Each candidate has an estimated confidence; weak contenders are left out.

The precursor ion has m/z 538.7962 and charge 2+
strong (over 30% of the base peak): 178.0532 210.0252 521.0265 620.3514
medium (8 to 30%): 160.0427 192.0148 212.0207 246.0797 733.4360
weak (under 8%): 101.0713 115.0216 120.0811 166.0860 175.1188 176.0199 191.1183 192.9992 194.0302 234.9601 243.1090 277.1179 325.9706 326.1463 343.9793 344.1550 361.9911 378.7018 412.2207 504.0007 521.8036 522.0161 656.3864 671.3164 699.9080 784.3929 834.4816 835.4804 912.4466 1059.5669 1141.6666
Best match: AGNTIGQLFR, 90%
Formula: C47H77N15O14 | Theoretical neutral mass: 1075.5774 Da | Precursor error: +0.4 ppm | Explained intensity: 19% | Backbone bonds with an ion: 4 of 9 | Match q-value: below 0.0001 | Protein's organism: Escherichia coli | Order not fixed by the main ion series: A1-N3, G6-F9
Interpreted peaks:
- a2, 101.0713
- immonium F, 120.0811
- y1, 175.1188
- b3, 243.1090
- b4-18, 326.1463
- b4, 344.1550
- y5, 620.3514
- y6, 733.4360
- y7, 834.4816
- y7 isotope, 835.4804

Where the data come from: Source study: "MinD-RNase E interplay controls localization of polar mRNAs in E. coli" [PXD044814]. The sample was obtained from Escherichia coli. The protease used was trypsin. Data were collected on Q Exactive Plus. The software merged each recognised isotope cluster into one peak at charge 1.